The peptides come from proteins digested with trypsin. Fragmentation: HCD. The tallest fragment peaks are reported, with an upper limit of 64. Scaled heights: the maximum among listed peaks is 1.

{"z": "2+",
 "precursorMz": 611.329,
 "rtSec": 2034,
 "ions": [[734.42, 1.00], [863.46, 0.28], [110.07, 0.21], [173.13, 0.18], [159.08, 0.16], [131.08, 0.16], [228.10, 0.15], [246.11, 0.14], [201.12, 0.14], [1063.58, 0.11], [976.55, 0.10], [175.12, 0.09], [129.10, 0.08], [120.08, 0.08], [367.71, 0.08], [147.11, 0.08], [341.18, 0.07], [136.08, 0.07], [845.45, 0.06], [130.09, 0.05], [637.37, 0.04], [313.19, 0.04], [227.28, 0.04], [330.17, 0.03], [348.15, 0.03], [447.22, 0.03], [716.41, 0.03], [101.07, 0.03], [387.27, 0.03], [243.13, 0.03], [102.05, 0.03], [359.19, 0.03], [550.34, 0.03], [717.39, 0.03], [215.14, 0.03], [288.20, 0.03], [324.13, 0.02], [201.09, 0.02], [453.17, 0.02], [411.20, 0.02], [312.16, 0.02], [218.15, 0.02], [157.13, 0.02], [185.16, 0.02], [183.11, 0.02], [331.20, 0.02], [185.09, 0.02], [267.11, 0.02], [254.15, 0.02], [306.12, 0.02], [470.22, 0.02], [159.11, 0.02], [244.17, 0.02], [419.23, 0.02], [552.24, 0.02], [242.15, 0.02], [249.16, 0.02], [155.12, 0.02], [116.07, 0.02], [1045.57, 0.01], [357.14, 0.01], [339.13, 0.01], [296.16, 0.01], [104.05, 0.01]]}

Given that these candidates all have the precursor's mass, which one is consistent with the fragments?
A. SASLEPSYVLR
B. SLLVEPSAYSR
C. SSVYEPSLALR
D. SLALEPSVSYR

Answer: A
Ion types: b and y; matched: 13 for A, 2 for B, 2 for C and 2 for D.

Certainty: 0.99
Assigned peaks: imm(E) = 102.05 | a(2) = 131.08 | imm(Y) = 136.08 | b(2) = 159.08 | int(SL-CO) = 173.13 | y(1) = 175.12 | int(SL-H2O) = 183.11 | int(PS) = 185.09 | int(SL) = 201.12 | int(LE-CO) = 215.14 | b(3)-H2O = 228.10 | int(LE) = 243.13 | b(3) = 246.11 | y(2) = 288.20 | int(SLE-H2O) = 312.16 | int(SLE) = 330.17 | a(4) = 331.20 | b(4)-H2O = 341.18 | int(PSY) = 348.15 | b(4) = 359.19 | y(6)²⁺ = 367.71 | y(3) = 387.27 | int(PSYV) = 447.22 | b(5)-H2O = 470.22 | y(4) = 550.34 | y(5) = 637.37 | y(6)-H2O = 716.41 | y(6)-NH3 = 717.39 | y(6) = 734.42 | y(7)-H2O = 845.45 | y(7) = 863.46 | y(8) = 976.55 | y(9)-H2O = 1045.57 | y(9) = 1063.58